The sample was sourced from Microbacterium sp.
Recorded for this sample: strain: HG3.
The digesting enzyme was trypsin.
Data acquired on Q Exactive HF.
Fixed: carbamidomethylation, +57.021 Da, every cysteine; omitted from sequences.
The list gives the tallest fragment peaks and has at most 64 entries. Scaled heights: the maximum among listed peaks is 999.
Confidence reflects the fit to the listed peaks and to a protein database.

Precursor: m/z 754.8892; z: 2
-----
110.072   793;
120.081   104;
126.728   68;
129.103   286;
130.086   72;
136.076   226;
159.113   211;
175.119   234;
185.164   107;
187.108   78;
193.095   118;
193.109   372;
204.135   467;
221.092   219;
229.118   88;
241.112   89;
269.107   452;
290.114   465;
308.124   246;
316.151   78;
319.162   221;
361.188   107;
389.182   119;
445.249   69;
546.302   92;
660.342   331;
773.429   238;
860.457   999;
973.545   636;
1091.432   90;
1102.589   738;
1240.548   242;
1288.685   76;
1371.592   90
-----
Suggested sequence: GYSVELSLNTAAQR 0.99
Chemical formula: C64H105N19O23; Calculated monoisotopic mass: 1507.7631 Da; Mass error: +0.5 ppm; Bonds covered: 10 of 13; Neutral mass: 1507.764 Da; Order not fixed by the main ion series: G1-Y2, A11-Q13
Labelled peaks:
- y8, 860.457
- y10, 1102.589
- y9, 973.545
- b3-18, 290.114
- y6, 660.342
- b3, 308.124
- y7, 773.429
- y1, 175.119
- Y immonium, 136.076
- b2, 221.092
- SV-28 internal, 159.113
- b4-18, 389.182
- a2, 193.095
- y5, 546.302
- VE internal, 229.118
- SVE internal, 316.151
- SV internal, 187.108
- y12, 1288.685
- y4, 445.249
Probably mixed in: HMGTDWTFDVDGK/2 at m/z 754.83, with y2 204.135, b2 269.107, y3 319.162, b9 1091.432, y11 1240.548, y12 1371.592